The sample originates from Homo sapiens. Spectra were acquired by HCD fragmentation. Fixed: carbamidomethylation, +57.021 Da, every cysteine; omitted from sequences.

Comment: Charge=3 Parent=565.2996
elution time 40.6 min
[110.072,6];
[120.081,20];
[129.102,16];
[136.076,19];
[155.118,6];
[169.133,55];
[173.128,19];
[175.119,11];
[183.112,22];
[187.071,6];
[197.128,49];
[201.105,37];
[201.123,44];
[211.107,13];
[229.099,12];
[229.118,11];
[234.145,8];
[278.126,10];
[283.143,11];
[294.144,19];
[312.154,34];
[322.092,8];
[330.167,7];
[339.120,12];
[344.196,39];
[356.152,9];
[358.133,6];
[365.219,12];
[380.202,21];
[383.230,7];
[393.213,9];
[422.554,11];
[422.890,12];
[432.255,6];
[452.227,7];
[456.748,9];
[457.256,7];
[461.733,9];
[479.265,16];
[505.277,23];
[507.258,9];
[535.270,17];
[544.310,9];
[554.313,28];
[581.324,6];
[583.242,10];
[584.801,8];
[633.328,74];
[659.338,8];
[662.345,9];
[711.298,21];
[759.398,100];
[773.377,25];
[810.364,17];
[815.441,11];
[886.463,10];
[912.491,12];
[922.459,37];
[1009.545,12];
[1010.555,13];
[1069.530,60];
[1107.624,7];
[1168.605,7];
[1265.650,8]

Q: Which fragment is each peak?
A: 432.255 y3 +KVW, 662.345 y5 +TE, 759.398 y6 +P, 380.202 y6^2+, 922.459 y7 +Y, 461.733 y7^2+, 1069.530 y8 +F, 535.270 y8^2+, 1168.605 y9 +V, 584.801 y9^2+, 1265.650 y10 +P, 633.328 y10^2+, 229.118 b2 +EV, 330.167 b3 +T, 211.107 b2-H2O, 312.154 b3-H2O, 201.123 a2, 169.133 int VP-CO, 197.128 int VP, 344.196 int PVF, 507.258 int PVFY, 120.081 Imm-F, 136.076 Imm-Y

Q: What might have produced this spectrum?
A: EVTVPVFYPTEKVW
Reliability: 0.99

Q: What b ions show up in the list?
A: b2 and b3.

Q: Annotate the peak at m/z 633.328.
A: You are looking at y10^2+ at m/z 633.328, which corresponds to the last 10 residues (PVFYPTEKVW), charge 2+.

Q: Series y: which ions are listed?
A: y3, y5, y6, y7, y8, y9 and y10.